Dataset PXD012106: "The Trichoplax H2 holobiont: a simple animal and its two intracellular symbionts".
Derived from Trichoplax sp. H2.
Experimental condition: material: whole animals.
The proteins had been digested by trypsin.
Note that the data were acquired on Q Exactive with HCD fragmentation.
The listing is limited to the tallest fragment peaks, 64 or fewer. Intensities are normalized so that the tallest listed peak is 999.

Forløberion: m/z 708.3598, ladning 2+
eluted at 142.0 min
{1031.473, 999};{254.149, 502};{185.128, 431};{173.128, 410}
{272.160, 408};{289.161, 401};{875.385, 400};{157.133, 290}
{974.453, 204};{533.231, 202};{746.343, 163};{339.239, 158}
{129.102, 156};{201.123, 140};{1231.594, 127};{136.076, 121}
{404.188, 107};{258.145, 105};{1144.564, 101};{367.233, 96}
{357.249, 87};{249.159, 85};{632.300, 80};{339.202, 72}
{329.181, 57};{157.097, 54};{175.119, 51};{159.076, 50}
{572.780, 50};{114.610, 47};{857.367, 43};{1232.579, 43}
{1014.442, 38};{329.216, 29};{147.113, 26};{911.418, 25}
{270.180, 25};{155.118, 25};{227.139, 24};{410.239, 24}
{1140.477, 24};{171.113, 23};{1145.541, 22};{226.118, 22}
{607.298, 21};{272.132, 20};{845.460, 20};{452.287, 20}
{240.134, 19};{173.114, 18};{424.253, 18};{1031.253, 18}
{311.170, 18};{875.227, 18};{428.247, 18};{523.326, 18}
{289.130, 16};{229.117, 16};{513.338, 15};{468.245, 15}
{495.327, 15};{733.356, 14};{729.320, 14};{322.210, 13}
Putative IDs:
#1 LASIGVENVEDNR (firm)
Modifications: none
Error: -0.1 ppm
Share of listed intensity explained: 85%
Backbone bonds with an ion: 11 of 12
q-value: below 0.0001
Source protein: Fructose-bisphosphate aldolase (TRIADDRAFT_38271, B3S803)
Observed mass: 1414.705 Da
Order taken from the database: L1-A2
Labelled peaks: 129.102 = internal GV-CO, 157.097 = internal GV, 157.133 = a2, 159.076 = internal AS, 171.113 = internal IG, 173.128 = internal SI-CO, 175.119 = y1, 185.128 = b2, 201.123 = internal SI, 229.117 = internal VE, 240.134 = internal SIG-H2O, 254.149 = b3-H2O, 258.145 = internal SIG, 270.180 = internal IGV, 272.132 = y2-NH3, 272.160 = b3, 289.161 = y2, 329.181 = internal ASIG, 367.233 = b4-H2O, 404.188 = y3, 424.253 = b5-H2O, 523.326 = b6-H2O, 533.231 = y4, 572.780 = y10^2, 607.298 = y11-H2O^2, 632.300 = y5, 729.320 = y6-NH3, 746.343 = y6, 857.367 = y7-H2O, 875.385 = y7, 974.453 = y8, 1014.442 = y9-NH3, 1031.473 = y9, 1144.564 = y10, 1231.594 = y11